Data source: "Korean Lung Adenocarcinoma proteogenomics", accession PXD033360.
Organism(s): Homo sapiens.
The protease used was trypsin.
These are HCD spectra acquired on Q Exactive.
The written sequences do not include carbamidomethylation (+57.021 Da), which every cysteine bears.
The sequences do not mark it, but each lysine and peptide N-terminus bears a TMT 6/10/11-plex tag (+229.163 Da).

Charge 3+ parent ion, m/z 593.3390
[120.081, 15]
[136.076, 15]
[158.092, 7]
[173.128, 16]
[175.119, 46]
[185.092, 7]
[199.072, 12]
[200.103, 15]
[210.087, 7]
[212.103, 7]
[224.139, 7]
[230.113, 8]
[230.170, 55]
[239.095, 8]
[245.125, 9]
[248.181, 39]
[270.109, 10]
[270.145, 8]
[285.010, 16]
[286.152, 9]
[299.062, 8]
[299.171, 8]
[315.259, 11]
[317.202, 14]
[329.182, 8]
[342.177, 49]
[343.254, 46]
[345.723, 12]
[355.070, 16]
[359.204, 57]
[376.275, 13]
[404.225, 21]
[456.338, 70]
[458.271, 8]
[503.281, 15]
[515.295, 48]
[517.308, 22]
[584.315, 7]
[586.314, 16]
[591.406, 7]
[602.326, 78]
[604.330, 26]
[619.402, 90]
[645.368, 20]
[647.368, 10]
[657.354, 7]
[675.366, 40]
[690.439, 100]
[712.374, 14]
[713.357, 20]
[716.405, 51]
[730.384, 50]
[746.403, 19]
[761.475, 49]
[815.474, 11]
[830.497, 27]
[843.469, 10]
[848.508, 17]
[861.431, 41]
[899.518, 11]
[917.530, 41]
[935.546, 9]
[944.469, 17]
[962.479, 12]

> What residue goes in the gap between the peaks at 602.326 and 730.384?
Taking the difference yields 128.058, in agreement with glutamine (Q), residue mass 128.059.

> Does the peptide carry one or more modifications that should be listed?
No modifications to list.

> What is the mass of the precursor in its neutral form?
Neutral mass: 1776.995 Da; formula: (m/z − 1.00728) × 3.

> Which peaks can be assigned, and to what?
ion	m/z
imm. Y	136.076
y1-NH3	158.092
y1	175.119
internal-PS	185.092
internal-AAS-H2O	212.103
internal-AAS	230.113
intact tag	230.170
y2-NH3	245.125
a1	315.259
internal-SLQ	329.182
y3-NH3	342.177
b1	343.254
y3	359.204
b2	456.338
y4	458.271
y5	515.295
y6-H2O	584.315
a3	591.406
y6	602.326
b3	619.402
b4	690.439
y7-H2O	712.374
y7-NH3	713.357
y7	730.384
b5	761.475
b6-H2O	830.497
y8	843.469
b6	848.508
b7-H2O	917.530
b7	935.546

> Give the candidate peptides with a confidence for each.
LIYAASSLQSGVPSR [99%]

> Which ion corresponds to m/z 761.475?
m/z 761.475, ion b5, the first 5 residues (LIYAA), charge 1+.

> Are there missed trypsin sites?
None present.

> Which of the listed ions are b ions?
b1, b2, b3, b4, b5, b6 and b7.